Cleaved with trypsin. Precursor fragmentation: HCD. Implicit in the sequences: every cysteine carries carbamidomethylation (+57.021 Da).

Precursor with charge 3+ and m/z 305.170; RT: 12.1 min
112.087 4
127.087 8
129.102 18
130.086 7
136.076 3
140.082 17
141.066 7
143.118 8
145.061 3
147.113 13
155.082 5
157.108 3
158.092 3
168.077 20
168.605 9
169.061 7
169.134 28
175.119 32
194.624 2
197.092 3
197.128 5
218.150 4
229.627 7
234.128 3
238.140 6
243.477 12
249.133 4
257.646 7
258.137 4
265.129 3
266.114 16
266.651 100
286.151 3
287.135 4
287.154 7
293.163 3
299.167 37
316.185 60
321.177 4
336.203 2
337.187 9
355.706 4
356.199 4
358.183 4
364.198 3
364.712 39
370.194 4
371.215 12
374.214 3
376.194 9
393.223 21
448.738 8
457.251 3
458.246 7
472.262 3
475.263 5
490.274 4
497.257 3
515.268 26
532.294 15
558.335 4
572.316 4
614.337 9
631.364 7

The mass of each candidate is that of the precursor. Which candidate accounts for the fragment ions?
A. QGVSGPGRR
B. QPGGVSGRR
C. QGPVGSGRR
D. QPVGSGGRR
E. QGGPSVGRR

Candidate C, QGPVGSGRR.

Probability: 99%
Interpreted peaks:
- y1, 175.119
- y3++, 194.624
- y4++, 238.140
- y5, 532.294
- y5++, 266.651
- y6, 631.364
- y6++, 316.185
- y7++, 364.712
- y7+++, 243.477
- y8++, 393.223
- b8++, 370.194
- y1-H2O, 157.108
- y3-NH3, 371.215
- y4-NH3, 458.246
- y4-NH3++, 229.627
- y5-NH3, 515.268
- y5-H2O++, 257.646
- y5-NH3++, 258.137
- y6-NH3, 614.337
- y7-H2O++, 355.706
- y7-NH3++, 356.199
- b2-H2O, 168.077
- b2-NH3, 169.061
- b3-H2O, 265.129
- b3-NH3, 266.114
- b4-H2O, 364.198
- a2, 158.092
- parent-H2O+++, 299.167
- parent++, 457.251
- int GP-CO, 127.087
- int GS, 145.061
- int GP, 155.082
- int PV-CO, 169.134
- int PV, 197.128
- int GSGR, 358.183
- Imm-R-NH3, 112.087